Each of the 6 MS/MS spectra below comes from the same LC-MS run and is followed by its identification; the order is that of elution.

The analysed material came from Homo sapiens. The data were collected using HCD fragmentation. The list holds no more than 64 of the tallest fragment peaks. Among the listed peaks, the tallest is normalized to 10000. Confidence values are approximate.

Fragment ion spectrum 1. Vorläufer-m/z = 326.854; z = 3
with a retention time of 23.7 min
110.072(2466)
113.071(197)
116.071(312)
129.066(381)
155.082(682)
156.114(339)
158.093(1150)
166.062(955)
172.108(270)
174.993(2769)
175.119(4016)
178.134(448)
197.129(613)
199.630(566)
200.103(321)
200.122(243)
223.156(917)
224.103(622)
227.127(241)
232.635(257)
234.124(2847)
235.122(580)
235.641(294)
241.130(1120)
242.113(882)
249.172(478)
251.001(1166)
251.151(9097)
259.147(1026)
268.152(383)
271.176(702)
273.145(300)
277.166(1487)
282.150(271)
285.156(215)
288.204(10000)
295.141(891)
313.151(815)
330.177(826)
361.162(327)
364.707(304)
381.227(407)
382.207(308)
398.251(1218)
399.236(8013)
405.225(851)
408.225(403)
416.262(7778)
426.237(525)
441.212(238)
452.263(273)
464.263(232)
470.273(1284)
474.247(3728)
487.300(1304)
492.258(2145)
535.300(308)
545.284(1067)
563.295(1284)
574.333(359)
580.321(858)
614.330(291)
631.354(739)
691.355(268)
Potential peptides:
- LHPGSAQLR 0.99
Explained intensity: 75%
Protein match: Hemoglobin subunit zeta (HBZ, P02008)
Precursor neutral mass: 977.540 Da
Stretches of unproven order: L1-H2
Matched peaks:
110.072(2466) = imm H
113.071(197) = n/a
116.071(312) = n/a
129.066(381) = n/a
155.082(682) = internal PG
156.114(339) = n/a
158.093(1150) = y1-NH3+
166.062(955) = n/a
172.108(270) = internal AQ-CO
174.993(2769) = n/a
175.119(4016) = y1+
178.134(448) = n/a
197.129(613) = n/a
199.630(566) = n/a
200.103(321) = internal AQ
200.122(243) = y3-NH3++
223.156(917) = a2+
224.103(622) = internal PGS-H2O
227.127(241) = n/a
232.635(257) = n/a
234.124(2847) = n/a
235.122(580) = n/a
235.641(294) = y4-NH3++
241.130(1120) = n/a
242.113(882) = internal PGS
249.172(478) = n/a
251.001(1166) = n/a
251.151(9097) = b2+
259.147(1026) = n/a
268.152(383) = n/a
271.176(702) = y2-NH3+
273.145(300) = b6-H2O++
277.166(1487) = n/a
282.150(271) = b6++
285.156(215) = n/a
288.204(10000) = y2+
295.141(891) = n/a
313.151(815) = internal PGSA
330.177(826) = n/a
361.162(327) = n/a
364.707(304) = y7++
381.227(407) = n/a
382.207(308) = n/a
398.251(1218) = y3-H2O+
399.236(8013) = y3-NH3+
405.225(851) = b4+
408.225(403) = n/a
416.262(7778) = y3+
426.237(525) = n/a
441.212(238) = internal PGSAQ
452.263(273) = n/a
464.263(232) = a5+
470.273(1284) = y4-NH3+
474.247(3728) = b5-H2O+
487.300(1304) = y4+
492.258(2145) = b5+
535.300(308) = a6+
545.284(1067) = b6-H2O+
563.295(1284) = b6+
574.333(359) = y5+
580.321(858) = n/a
614.330(291) = y6-NH3+
631.354(739) = y6+
691.355(268) = b7+

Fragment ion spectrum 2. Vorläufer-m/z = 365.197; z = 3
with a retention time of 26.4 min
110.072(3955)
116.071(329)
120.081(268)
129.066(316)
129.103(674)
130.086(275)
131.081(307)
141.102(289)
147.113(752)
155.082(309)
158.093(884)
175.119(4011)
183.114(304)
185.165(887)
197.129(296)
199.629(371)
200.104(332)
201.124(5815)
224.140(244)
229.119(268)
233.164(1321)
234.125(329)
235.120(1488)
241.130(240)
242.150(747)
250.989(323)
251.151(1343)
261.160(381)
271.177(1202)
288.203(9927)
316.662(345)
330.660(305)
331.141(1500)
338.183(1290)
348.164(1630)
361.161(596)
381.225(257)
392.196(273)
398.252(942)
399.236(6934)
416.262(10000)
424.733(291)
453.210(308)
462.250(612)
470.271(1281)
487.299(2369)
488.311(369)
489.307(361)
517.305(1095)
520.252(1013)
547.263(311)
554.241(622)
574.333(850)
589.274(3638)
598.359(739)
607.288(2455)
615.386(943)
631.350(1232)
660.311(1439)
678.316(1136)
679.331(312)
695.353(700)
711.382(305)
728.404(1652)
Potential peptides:
- DLHPGSAQLR 0.99
Explained intensity: 80%
Protein match: Hemoglobin subunit zeta (HBZ, P02008)
Precursor neutral mass: 1092.569 Da
Stretches of unproven order: D1-L2
Matched peaks:
110.072(3955) = imm H
116.071(329) = n/a
120.081(268) = n/a
129.066(316) = n/a
129.103(674) = n/a
130.086(275) = n/a
131.081(307) = n/a
141.102(289) = n/a
147.113(752) = n/a
155.082(309) = internal PG
158.093(884) = y1-NH3+
175.119(4011) = y1+
183.114(304) = n/a
185.165(887) = n/a
197.129(296) = n/a
199.629(371) = n/a
200.104(332) = internal AQ
201.124(5815) = a2+
224.140(244) = n/a
229.119(268) = b2+
233.164(1321) = n/a
234.125(329) = n/a
235.120(1488) = internal HP
241.130(240) = n/a
242.150(747) = internal QL
250.989(323) = n/a
251.151(1343) = internal LH
261.160(381) = n/a
271.177(1202) = y2-NH3+
288.203(9927) = y2+
316.662(345) = n/a
330.660(305) = b7-H2O++
331.141(1500) = n/a
338.183(1290) = a3+
348.164(1630) = b3-H2O+
361.161(596) = n/a
381.225(257) = n/a
392.196(273) = n/a
398.252(942) = y3-H2O+
399.236(6934) = y3-NH3+
416.262(10000) = y3+
424.733(291) = n/a
453.210(308) = n/a
462.250(612) = n/a
470.271(1281) = y4-NH3+
487.299(2369) = y4+
488.311(369) = n/a
489.307(361) = n/a
517.305(1095) = n/a
520.252(1013) = b5+
547.263(311) = n/a
554.241(622) = n/a
574.333(850) = y5+
589.274(3638) = b6-H2O+
598.359(739) = n/a
607.288(2455) = b6+
615.386(943) = n/a
631.350(1232) = y6+
660.311(1439) = b7-H2O+
678.316(1136) = b7+
679.331(312) = n/a
695.353(700) = n/a
711.382(305) = y7-NH3+
728.404(1652) = y7+

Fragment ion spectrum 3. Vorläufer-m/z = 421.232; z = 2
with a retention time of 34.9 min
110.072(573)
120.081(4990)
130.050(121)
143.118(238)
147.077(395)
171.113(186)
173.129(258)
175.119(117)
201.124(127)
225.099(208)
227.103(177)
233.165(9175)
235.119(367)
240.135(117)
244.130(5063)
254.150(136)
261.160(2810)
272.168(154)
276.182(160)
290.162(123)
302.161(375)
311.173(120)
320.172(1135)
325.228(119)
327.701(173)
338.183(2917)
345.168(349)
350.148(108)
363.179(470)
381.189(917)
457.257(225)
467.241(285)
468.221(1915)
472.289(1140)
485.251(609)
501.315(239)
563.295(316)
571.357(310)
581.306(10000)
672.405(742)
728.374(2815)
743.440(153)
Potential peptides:
- LFLSHPQ 0.99
Explained intensity: 89%
Protein match: Hemoglobin subunit zeta (HBZ, P02008)
Precursor neutral mass: 840.449 Da
Stretches of unproven order: none
Matched peaks:
110.072(573) = imm H
120.081(4990) = imm F
130.050(121) = y1-NH3+
143.118(238) = n/a
147.077(395) = y1+
171.113(186) = n/a
173.129(258) = internal LS-CO
175.119(117) = n/a
201.124(127) = internal LS
225.099(208) = internal SH
227.103(177) = y2-NH3+
233.165(9175) = a2+
235.119(367) = internal HP
240.135(117) = n/a
244.130(5063) = y2+
254.150(136) = n/a
261.160(2810) = b2+
272.168(154) = n/a
276.182(160) = n/a
290.162(123) = n/a
302.161(375) = n/a
311.173(120) = n/a
320.172(1135) = internal LSH-H2O
325.228(119) = n/a
327.701(173) = n/a
338.183(2917) = internal LSH
345.168(349) = n/a
350.148(108) = n/a
363.179(470) = y3-H2O+
381.189(917) = y3+
457.257(225) = n/a
467.241(285) = n/a
468.221(1915) = y4+
472.289(1140) = n/a
485.251(609) = internal FLSH
501.315(239) = n/a
563.295(316) = y5-H2O+
571.357(310) = n/a
581.306(10000) = y5+
672.405(742) = n/a
728.374(2815) = y6+
743.440(153) = n/a

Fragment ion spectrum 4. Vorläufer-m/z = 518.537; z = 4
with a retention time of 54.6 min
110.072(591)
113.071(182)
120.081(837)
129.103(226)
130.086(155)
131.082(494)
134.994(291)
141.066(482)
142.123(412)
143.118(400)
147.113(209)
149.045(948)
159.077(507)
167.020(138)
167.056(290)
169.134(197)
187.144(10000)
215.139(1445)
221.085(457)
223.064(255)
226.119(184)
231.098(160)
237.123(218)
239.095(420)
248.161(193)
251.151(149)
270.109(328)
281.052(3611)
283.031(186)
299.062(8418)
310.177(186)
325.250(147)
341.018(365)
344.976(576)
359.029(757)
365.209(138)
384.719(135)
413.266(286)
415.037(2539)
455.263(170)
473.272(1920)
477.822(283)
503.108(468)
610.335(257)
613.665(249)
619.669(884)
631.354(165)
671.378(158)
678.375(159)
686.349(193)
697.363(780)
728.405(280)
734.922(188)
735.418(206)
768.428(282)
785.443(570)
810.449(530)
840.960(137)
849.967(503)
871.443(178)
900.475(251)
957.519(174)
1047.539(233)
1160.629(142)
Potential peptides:
- TIGTETLERLFLSHPQTK 0.99
Explained intensity: 47%
Protein match: Hemoglobin subunit zeta (HBZ, P02008)
Precursor neutral mass: 2070.119 Da
Stretches of unproven order: T1-I2, G3-T4, E8-L10, P15-Q16
Matched peaks:
110.072(591) = imm H
113.071(182) = n/a
120.081(837) = imm F
129.103(226) = y1-H2O+
130.086(155) = y1-NH3+
131.082(494) = internal GT-CO
134.994(291) = n/a
141.066(482) = internal GT-H2O
142.123(412) = n/a
143.118(400) = n/a
147.113(209) = y1+
149.045(948) = n/a
159.077(507) = internal GT
167.020(138) = n/a
167.056(290) = n/a
169.134(197) = n/a
187.144(10000) = a2+
215.139(1445) = b2+
221.085(457) = n/a
223.064(255) = n/a
226.119(184) = internal PQ
231.098(160) = internal TE
237.123(218) = n/a
239.095(420) = n/a
248.161(193) = y2+
251.151(149) = n/a
270.109(328) = n/a
281.052(3611) = n/a
283.031(186) = n/a
299.062(8418) = n/a
310.177(186) = n/a
325.250(147) = n/a
341.018(365) = n/a
344.976(576) = n/a
359.029(757) = n/a
365.209(138) = n/a
384.719(135) = n/a
413.266(286) = n/a
415.037(2539) = n/a
455.263(170) = y4-H2O+
473.272(1920) = y4+
477.822(283) = n/a
503.108(468) = n/a
610.335(257) = y5+
613.665(249) = n/a
619.669(884) = y16+++
631.354(165) = n/a
671.378(158) = n/a
678.375(159) = y11++
686.349(193) = n/a
697.363(780) = y6+
728.405(280) = n/a
734.922(188) = y12++
735.418(206) = y12++ iso1
768.428(282) = n/a
785.443(570) = y13++
810.449(530) = y7+
840.960(137) = y14-H2O++
849.967(503) = y14++
871.443(178) = n/a
900.475(251) = n/a
957.519(174) = y8+
1047.539(233) = n/a
1160.629(142) = n/a

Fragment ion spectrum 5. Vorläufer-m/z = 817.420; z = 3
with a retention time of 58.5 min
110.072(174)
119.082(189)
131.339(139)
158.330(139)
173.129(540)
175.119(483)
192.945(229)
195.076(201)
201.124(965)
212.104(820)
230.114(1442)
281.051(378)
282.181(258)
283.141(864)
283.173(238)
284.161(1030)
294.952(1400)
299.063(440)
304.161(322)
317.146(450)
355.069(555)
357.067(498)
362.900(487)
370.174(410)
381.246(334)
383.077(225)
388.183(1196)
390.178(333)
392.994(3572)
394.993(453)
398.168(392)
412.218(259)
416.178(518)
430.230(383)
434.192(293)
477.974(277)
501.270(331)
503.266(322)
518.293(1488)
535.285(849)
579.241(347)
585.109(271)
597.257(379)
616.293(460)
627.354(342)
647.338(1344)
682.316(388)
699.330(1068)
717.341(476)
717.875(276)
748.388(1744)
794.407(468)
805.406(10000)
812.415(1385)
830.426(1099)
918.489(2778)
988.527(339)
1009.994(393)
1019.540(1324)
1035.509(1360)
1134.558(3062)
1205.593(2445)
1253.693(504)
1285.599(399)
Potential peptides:
- IVSMWAKISTQADTIGTETLER 0.90
Explained intensity: 56%
Protein match: Hemoglobin subunit zeta (HBZ, P02008)
Precursor neutral mass: 2449.238 Da
Stretches of unproven order: I1-Q11, T19-L20
Matched peaks:
110.072(174) = n/a
119.082(189) = n/a
131.339(139) = n/a
158.330(139) = n/a
173.129(540) = internal IS-CO
175.119(483) = y1+
192.945(229) = n/a
195.076(201) = n/a
201.124(965) = internal IS
212.104(820) = internal TQ-H2O
230.114(1442) = internal TQ
281.051(378) = n/a
282.181(258) = b3-H2O+
283.141(864) = n/a
283.173(238) = n/a
284.161(1030) = n/a
294.952(1400) = n/a
299.063(440) = n/a
304.161(322) = y2+
317.146(450) = internal STQ
355.069(555) = n/a
357.067(498) = n/a
362.900(487) = n/a
370.174(410) = n/a
381.246(334) = n/a
383.077(225) = n/a
388.183(1196) = internal STQA
390.178(333) = n/a
392.994(3572) = n/a
394.993(453) = n/a
398.168(392) = n/a
412.218(259) = n/a
416.178(518) = internal TQAD
430.230(383) = internal ISTQ
434.192(293) = n/a
477.974(277) = n/a
501.270(331) = y4-NH3+
503.266(322) = n/a
518.293(1488) = y4+
535.285(849) = n/a
579.241(347) = n/a
585.109(271) = n/a
597.257(379) = n/a
616.293(460) = n/a
627.354(342) = n/a
647.338(1344) = y5+
682.316(388) = n/a
699.330(1068) = n/a
717.341(476) = n/a
717.875(276) = n/a
748.388(1744) = y6+
794.407(468) = n/a
805.406(10000) = y7+
812.415(1385) = n/a
830.426(1099) = n/a
918.489(2778) = y8+
988.527(339) = n/a
1009.994(393) = n/a
1019.540(1324) = y9+
1035.509(1360) = n/a
1134.558(3062) = y10+
1205.593(2445) = y11+
1253.693(504) = n/a
1285.599(399) = n/a

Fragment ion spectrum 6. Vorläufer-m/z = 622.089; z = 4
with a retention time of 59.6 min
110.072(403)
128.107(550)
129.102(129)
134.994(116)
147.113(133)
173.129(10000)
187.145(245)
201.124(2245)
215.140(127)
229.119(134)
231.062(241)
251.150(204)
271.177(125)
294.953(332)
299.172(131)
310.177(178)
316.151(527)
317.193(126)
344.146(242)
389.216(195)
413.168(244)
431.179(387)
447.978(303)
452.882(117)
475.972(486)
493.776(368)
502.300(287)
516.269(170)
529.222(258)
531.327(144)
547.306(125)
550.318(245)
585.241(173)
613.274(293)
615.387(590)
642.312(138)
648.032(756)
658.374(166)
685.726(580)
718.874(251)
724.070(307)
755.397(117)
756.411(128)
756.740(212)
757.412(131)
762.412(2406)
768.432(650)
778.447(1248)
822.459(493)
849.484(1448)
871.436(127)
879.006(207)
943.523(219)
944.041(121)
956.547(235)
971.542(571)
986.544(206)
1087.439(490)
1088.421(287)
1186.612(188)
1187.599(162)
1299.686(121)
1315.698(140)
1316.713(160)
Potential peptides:
- SIDDIGGALSKLSELHAYILRVD 0.99
Explained intensity: 76%
Protein match: Hemoglobin subunit zeta (HBZ, P02008)
Precursor neutral mass: 2484.327 Da
Stretches of unproven order: S1-I2, G6-A8, S10-L12, S13-E14, R21-D23
Matched peaks:
110.072(403) = imm H
128.107(550) = n/a
129.102(129) = n/a
134.994(116) = n/a
147.113(133) = n/a
173.129(10000) = a2+
187.145(245) = n/a
201.124(2245) = b2+
215.140(127) = n/a
229.119(134) = internal ID
231.062(241) = internal DD
251.150(204) = internal LH
271.177(125) = n/a
294.953(332) = n/a
299.172(131) = internal IGGA
310.177(178) = n/a
316.151(527) = b3+
317.193(126) = n/a
344.146(242) = internal IDD
389.216(195) = y3+
413.168(244) = b4-H2O+
431.179(387) = b4+
447.978(303) = n/a
452.882(117) = n/a
475.972(486) = n/a
493.776(368) = y8++
502.300(287) = y4+
516.269(170) = n/a
529.222(258) = n/a
531.327(144) = n/a
547.306(125) = n/a
550.318(245) = y9++
585.241(173) = n/a
613.274(293) = n/a
615.387(590) = y5+
642.312(138) = n/a
648.032(756) = y18+++
658.374(166) = n/a
685.726(580) = y19+++
718.874(251) = n/a
724.070(307) = y20+++
755.397(117) = n/a
756.411(128) = n/a
756.740(212) = n/a
757.412(131) = n/a
762.412(2406) = y21+++
768.432(650) = n/a
778.447(1248) = y6+
822.459(493) = y14++
849.484(1448) = y7+
871.436(127) = n/a
879.006(207) = y15++
943.523(219) = n/a
944.041(121) = n/a
956.547(235) = n/a
971.542(571) = y18++
986.544(206) = y8+
1087.439(490) = n/a
1088.421(287) = n/a
1186.612(188) = n/a
1187.599(162) = n/a
1299.686(121) = n/a
1315.698(140) = y11+
1316.713(160) = n/a